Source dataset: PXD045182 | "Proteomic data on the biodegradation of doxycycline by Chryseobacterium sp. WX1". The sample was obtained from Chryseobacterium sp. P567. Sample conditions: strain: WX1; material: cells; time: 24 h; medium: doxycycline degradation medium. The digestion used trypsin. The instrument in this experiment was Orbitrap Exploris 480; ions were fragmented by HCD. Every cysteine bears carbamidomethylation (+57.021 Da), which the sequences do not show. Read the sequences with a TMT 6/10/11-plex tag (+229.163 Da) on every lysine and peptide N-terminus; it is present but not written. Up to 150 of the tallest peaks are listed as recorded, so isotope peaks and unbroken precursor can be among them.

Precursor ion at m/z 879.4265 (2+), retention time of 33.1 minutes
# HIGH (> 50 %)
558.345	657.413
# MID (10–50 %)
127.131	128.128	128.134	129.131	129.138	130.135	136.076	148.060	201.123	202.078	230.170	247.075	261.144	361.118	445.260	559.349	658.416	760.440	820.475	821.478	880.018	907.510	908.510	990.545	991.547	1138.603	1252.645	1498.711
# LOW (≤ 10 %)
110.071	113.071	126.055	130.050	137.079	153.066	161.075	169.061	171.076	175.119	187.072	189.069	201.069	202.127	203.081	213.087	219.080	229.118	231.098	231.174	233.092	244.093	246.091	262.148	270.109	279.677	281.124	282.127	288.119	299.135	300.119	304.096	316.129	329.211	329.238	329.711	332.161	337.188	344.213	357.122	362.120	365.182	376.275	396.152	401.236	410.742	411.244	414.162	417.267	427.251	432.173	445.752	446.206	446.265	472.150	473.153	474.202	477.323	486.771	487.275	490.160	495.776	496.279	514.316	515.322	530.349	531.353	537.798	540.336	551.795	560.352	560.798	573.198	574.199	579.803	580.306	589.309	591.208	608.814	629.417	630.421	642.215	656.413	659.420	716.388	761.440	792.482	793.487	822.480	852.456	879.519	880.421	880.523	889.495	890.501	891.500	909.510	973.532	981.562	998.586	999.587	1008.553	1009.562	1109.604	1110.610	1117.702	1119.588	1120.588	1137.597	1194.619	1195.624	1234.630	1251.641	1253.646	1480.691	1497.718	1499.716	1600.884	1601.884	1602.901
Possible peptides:
1. NTIVYSTEGGMDIE: 0.99
Mods: only the fixed ones; Molecular formula: C72[13C]4H121N16[15N]O28S; Calculated mass: 1756.8392 Da; Bonds covered: 12 of 13; Observed mass: 1756.838 Da; Peptide ends: one end was not made by the enzyme
Fragment ions: 127.131 (reporter ion) | 128.128 (reporter ion) | 128.134 (reporter ion) | 129.131 (reporter ion) | 129.138 (reporter ion) | 130.050 (y1-H2O) | 130.135 (reporter ion) | 136.076 (immonium Y) | 137.079 (immonium Y iso1) | 148.060 (y1) | 161.075 (int GM-CO) | 169.061 (int EG-H2O) | 187.072 (int EG) | 189.069 (int GM) | 201.123 (int DI-CO) | 202.127 (int DI-CO iso1) | 213.087 (int TE-H2O) | 219.080 (int MD-CO) | 229.118 (int DI) | 230.170 (intact tag) | 231.098 (int TE) | 231.174 (intact tag iso1) | 244.093 (int EGG) | 246.091 (int GGM) | 247.075 (int MD) | 261.144 (y2) | 262.148 (y2 iso1) | 270.109 (int TEG-H2O) | 288.119 (int TEG) | 304.096 (int GMD) | 344.213 (b1) | 361.118 (int GGMD) | 362.120 (int GGMD iso1) | 417.267 (a2) | 427.251 (b2-H2O) | 445.260 (b2) | 446.265 (b2 iso1) | 530.349 (a3) | 531.353 (a3 iso1) | 540.336 (b3-H2O) | 558.345 (b3) | 559.349 (b3 iso1) | 560.352 (b3 iso2) | 629.417 (a4) | 630.421 (a4 iso1) | 657.413 (b4) | 658.416 (b4 iso1) | 659.420 (b4 iso2) | 792.482 (a5) | 793.487 (a5 iso1) | 820.475 (b5) | 821.478 (b5 iso1) | 822.480 (b5 iso2) | 889.495 (b6-H2O) | 890.501 (b6-H2O iso1) | 891.500 (b6-H2O iso2) | 907.510 (b6) | 990.545 (b7-H2O) | 991.547 (b7-H2O iso1) | 1008.553 (b7) | 1009.562 (b7 iso1) | 1109.604 (a8) | 1110.610 (a8 iso1) | 1119.588 (b8-H2O) | 1137.597 (b8) | 1194.619 (b9) | 1195.624 (b9 iso1) | 1251.641 (b10) | 1480.691 (b12-NH3) | 1497.718 (b12)